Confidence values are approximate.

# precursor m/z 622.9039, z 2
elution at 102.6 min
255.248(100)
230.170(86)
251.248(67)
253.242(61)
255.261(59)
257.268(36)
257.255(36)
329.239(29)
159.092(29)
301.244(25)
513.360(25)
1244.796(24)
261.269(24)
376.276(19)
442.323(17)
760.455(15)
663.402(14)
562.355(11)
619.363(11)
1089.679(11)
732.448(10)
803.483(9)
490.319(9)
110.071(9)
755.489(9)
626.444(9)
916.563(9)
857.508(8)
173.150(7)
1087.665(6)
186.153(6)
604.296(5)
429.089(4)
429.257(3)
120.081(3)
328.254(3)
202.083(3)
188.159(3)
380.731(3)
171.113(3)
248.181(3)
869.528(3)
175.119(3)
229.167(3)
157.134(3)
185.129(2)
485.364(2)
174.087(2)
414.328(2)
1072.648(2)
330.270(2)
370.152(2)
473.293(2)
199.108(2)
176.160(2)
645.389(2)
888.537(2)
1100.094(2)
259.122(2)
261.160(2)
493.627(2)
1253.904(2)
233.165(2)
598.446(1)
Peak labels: 230.170 (cleaved tag), 301.244 (a_1), 329.239 (b_1), 376.276 (y_1), 414.328 (a_2), 442.323 (b_2), 473.293 (y_2-NH3), 485.364 (a_3), 490.319 (y_2), 513.360 (b_3), 598.446 (a_4), 619.363 (y_3), 626.444 (b_4), 732.448 (y_4), 755.489 (b_5), 803.483 (y_5), 869.528 (b_6), 916.563 (y_6), 1244.796 (precursor)
Peptide candidates:
1) (tmt)-VLALENK(tmt) 0.99
Modified residues: a TMT 6/10/11-plex tag on the N-terminus and a TMT 6/10/11-plex tag on K7; Molecular formula: C51[13C]8H103N11[15N]2O15; Theoretical neutral mass: 1243.7906 Da; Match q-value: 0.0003; Source protein: PROP1-like PPR domain-containing protein (A0A3Q2E421); Position in protein: 681-687; Precursor neutral mass: 1243.793 Da

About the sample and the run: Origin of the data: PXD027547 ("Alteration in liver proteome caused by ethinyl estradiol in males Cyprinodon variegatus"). The sample was taken from Cyprinodon variegatus. Experimental condition: run type: fraction series; material: liver; sex: male; TMT mix: 5 ethinyl estradiol 100 ng/L pools and 5 solvent control (DMSO) pools; time: 7 days exposure. Digested with trypsin. Spectra from LTQ Orbitrap Elite.